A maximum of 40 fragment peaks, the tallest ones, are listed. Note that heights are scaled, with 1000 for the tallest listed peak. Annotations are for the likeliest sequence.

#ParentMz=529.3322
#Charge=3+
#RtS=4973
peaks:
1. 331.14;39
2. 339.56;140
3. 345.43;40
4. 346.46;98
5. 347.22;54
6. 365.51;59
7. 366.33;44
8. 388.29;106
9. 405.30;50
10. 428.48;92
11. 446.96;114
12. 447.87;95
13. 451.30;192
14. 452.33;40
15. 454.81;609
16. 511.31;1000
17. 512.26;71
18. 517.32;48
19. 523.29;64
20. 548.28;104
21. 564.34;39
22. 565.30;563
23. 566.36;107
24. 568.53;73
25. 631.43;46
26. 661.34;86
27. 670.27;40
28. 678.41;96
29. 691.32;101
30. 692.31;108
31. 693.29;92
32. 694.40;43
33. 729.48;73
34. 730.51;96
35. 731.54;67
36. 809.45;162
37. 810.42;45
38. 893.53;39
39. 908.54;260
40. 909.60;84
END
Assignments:
mz,ion
451.30,y1
565.30,y2
678.41,y3
446.96,y5(2+)
809.45,b4
405.30,b4(2+)
908.54,b5
454.81,b5(2+)
511.31,b6(2+)
568.53,b7(2+)
548.28,y2-NH3
661.34,y3-NH3
452.33,y1 13C
566.36,y2 13C
810.42,b4 13C
909.60,b5 13C
Sequence: [TMTpro]-YLLDVLNK[TMTpro]
Certainty: firm
Precursor mass error: +0.7 ppm; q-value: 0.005; From protein: Gamma-tubulin complex component 3 (TUBGCP3, Q96CW5); Location: 544-551; Taxon: Homo sapiens; Neutral mass: 1584.975 Da; Residues whose order the peaks leave open: Y1-L3

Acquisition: Source organism: Homo sapiens. The enzyme used for digestion was trypsin. The peptide ions were fragmented by CID; the mass spectrometer was Orbitrap Eclipse. Fragments were measured at unit resolution, so match them within 0.5 m/z.